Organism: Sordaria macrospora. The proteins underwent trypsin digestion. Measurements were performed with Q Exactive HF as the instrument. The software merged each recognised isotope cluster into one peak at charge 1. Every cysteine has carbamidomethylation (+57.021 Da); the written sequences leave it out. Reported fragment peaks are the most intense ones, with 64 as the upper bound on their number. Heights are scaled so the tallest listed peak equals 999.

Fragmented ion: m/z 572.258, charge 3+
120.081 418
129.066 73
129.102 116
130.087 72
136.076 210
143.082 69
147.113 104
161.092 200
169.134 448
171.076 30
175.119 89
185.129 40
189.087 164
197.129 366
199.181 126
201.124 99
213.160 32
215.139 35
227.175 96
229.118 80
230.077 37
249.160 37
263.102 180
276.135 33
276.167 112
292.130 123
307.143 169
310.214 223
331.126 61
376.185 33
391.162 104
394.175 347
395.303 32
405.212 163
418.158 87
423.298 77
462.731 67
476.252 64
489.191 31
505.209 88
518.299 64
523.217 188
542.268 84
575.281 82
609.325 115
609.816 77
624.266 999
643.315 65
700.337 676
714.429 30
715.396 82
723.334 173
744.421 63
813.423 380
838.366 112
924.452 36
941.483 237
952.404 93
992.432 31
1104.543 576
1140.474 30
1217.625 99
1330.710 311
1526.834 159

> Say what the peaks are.
147.113 y1+, 307.143 y2+, 394.175 y3+, 523.217 y4+, 624.266 y5+, 723.334 y6+, 838.366 y7+, 952.404 y8+, 1140.474 y10+, 129.066 b2+, 276.135 b3+, 391.162 b4+, 575.281 b6+, 992.432 b10+, 129.102 y1-H2O+, 130.087 y1-NH3+, 505.209 y4-H2O+, 331.126 internal TND, 376.185 internal FDL, 418.158 internal STND, 120.081 immonium F

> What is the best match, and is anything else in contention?
GAFDLASTNDVTESCK - 99%

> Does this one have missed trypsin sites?
The peptide contains none.